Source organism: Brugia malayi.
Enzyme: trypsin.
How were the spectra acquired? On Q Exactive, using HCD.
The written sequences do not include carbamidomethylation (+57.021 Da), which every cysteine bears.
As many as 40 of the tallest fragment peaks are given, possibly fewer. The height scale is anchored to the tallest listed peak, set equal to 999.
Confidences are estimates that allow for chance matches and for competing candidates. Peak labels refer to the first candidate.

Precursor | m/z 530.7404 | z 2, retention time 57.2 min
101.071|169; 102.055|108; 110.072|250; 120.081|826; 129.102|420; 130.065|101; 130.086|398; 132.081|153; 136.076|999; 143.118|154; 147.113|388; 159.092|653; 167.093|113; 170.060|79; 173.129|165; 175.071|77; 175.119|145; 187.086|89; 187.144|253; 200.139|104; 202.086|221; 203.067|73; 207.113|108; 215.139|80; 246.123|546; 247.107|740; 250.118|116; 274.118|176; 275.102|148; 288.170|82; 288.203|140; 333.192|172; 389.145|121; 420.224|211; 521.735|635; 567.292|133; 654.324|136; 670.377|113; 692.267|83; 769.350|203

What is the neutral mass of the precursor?
Neutral mass = 2 × (m/z − 1.00728) = 1059.466 Da.

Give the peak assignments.
147.113 y1, 333.192 y2, 420.224 y3, 567.292 y4, 654.324 y5, 769.350 y6, 129.102 y1-H2O, 130.086 y1-NH3, 274.118 b2-H2O, 275.102 b2-NH3, 389.145 b3-H2O, 101.071 a1, 521.735 prec-H2O 2+, 175.071 internal-DS-CO, 203.067 internal-DS, 120.081 imm. F, 136.076 imm. Y, 159.092 imm. W

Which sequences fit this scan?
- QYDSFSWK 99%